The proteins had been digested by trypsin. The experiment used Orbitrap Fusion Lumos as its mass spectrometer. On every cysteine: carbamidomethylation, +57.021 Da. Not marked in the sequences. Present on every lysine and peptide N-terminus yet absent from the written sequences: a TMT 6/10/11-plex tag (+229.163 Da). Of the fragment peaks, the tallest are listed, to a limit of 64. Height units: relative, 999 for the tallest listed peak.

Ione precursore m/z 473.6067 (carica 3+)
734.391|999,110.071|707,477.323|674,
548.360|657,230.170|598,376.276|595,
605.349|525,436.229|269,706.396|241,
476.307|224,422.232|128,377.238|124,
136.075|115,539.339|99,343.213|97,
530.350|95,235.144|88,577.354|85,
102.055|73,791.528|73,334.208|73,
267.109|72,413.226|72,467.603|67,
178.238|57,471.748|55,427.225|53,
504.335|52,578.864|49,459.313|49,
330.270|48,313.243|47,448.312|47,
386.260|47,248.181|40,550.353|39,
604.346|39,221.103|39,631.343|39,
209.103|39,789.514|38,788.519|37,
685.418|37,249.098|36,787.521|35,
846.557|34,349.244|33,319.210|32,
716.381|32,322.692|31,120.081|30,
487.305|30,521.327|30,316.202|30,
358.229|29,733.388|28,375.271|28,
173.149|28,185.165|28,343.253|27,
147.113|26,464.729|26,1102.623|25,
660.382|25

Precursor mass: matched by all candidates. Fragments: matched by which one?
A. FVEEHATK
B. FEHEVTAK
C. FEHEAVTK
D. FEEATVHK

It is A, FVEEHATK. A count of matched b and y ions gives 11 for A, 4 for B, 4 for C and 2 for D.

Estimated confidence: 99%
Matched peaks:
102.055: imm. E
110.071: imm. H
120.081: imm. F
209.103: int HA
230.170: tag ion
249.098: int EH-18
267.109: int EH
334.208: y4-18^2
343.213: y4^2
349.244: a1
376.276: y1
377.238: b1
427.225: b5-18^2
436.229: b5^2
448.312: a2
459.313: y2-18
467.603: p-18^3
471.748: b6^2
476.307: b2
477.323: y2
530.350: y3-18
548.360: y3
577.354: a3
605.349: b3
685.418: y4
706.396: a4
716.381: b4-18
734.391: b4